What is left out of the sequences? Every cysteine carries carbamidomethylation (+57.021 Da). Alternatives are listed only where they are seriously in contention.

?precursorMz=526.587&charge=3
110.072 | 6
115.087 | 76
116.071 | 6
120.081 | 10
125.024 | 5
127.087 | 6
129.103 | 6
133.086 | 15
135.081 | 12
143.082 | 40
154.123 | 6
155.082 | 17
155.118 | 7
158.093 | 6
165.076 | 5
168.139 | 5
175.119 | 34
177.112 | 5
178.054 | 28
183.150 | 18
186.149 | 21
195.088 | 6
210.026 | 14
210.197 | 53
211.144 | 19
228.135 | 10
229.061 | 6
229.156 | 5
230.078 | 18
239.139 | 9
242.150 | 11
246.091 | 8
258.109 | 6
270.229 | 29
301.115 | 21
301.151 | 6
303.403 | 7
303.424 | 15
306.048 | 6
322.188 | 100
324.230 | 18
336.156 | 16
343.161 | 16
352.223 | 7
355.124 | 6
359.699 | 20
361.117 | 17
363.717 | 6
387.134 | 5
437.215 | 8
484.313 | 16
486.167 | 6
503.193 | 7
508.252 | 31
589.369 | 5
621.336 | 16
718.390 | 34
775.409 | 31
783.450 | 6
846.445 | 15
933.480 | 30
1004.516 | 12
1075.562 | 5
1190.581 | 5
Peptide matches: {"[Carbamyl]-VMNDAASAGPIADFR": 0.85}
PTMs: carbamylation on the N-terminus
Share of listed intensity explained: 61%
Backbone bonds with an ion: 13 of 14
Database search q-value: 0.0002
Residues the ladder does not order: M2-N3
Annotation: {"175.12": "y1", "322.19": "y2", "437.22": "y3", "508.25": "y4", "621.34": "y5", "718.39": "y6", "359.70": "y6^2", "775.41": "y7", "846.45": "y8", "933.48": "y9", "1004.52": "y10", "1075.56": "y11", "1190.58": "y12", "143.08": "b1", "503.19": "b4", "158.09": "y1-NH3", "486.17": "b4-NH3", "115.09": "a1", "127.09": "int. GP-CO", "155.08": "int. GP", "183.15": "int. PI-CO", "211.14": "int. PI", "230.08": "int. ND", "246.09": "int. MN", "258.11": "int. DAA", "301.12": "int. NDA", "301.15": "int. AASA", "361.12": "int. MND", "120.08": "F immonium"}

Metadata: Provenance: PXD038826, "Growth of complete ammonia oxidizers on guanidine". The sample analysed here came from Candidatus Nitrospira inopinata. Protease for the digest: trypsin. Acquisition details: instrument Q Exactive HF, fragmentation HCD.